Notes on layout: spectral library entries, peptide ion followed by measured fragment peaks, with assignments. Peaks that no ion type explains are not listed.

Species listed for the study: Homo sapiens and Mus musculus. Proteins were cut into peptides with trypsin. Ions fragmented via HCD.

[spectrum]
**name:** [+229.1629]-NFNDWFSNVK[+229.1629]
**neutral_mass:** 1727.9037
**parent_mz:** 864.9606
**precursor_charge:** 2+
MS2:
120.081	37 "immonium F"
159.091	40 "immonium W"
230.170	1000 "whole tag"
316.220	44 "a1"
344.212	188 "b1"
376.275	654 "y1"
463.284	65 "a2"
475.346	44 "y2"
491.281	87 "b2"
589.384	64 "y3"
605.328	49 "b3"
676.419	95 "y4"
720.350	309 "b4"
823.481	57 "y5"
906.438	56 "b5"
Estimated confidence: confident

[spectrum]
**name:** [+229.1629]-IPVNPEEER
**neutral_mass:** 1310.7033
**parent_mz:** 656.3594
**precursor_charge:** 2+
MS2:
112.086	11 "immonium R-NH3"
158.092	32 "y1-NH3"
169.133	45 "PV-CO internal"
175.119	198 "y1"
197.128	28 "PV internal"
199.107	22 "PE-CO internal"
212.102	25 "NP internal"
227.102	46 "PE internal"
230.170	1000 "whole tag"
259.092	14 "EE internal"
287.134	18 "y2-NH3"
304.161	207 "y2"
311.171	72 "PVN internal"
315.259	516 "a1"
343.254	530 "b1"
356.145	58 "PEE internal"
433.203	66 "y3"
440.308	24 "b2"
470.187	19 "NPEE internal"
485.187	23 "PEEE internal"
511.381	20 "a3"
537.264	27 "PVNPE internal"
539.375	55 "b3"
625.419	14 "a4"
642.272	72 "y5-NH3"
647.353	22 "parent-H2O^2+"
653.417	163 "b4"
659.299	109 "y5"
666.311	24 "PVNPEE internal"
756.311	43 "y6-NH3"
773.339	57 "y6"
872.404	38 "y7"
879.502	35 "b6"
952.434	51 "y8-NH3"
969.460	982 "y8"
1008.552	48 "b7"
Estimated confidence: confident

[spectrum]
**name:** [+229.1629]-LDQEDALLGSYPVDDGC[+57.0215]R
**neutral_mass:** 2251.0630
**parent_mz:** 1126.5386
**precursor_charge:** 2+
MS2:
136.076	56 "immonium Y"
175.118	244 "y1"
230.169	667 "whole tag"
312.157	88 "PVD internal"
315.258	194 "a1"
343.253	188 "b1"
392.171	1000 "y3"
458.281	634 "b2"
490.172	95 "y4-NH3"
507.198	458 "y4"
586.337	192 "b3"
715.380	102 "b4"
818.344	242 "y7"
830.407	638 "b5"
901.444	353 "b6"
1014.522	247 "b7"
1238.542	98 "y11"
1422.657	291 "y13"
1537.683	117 "y14"
1909.802	91 "y17"
Estimated confidence: confident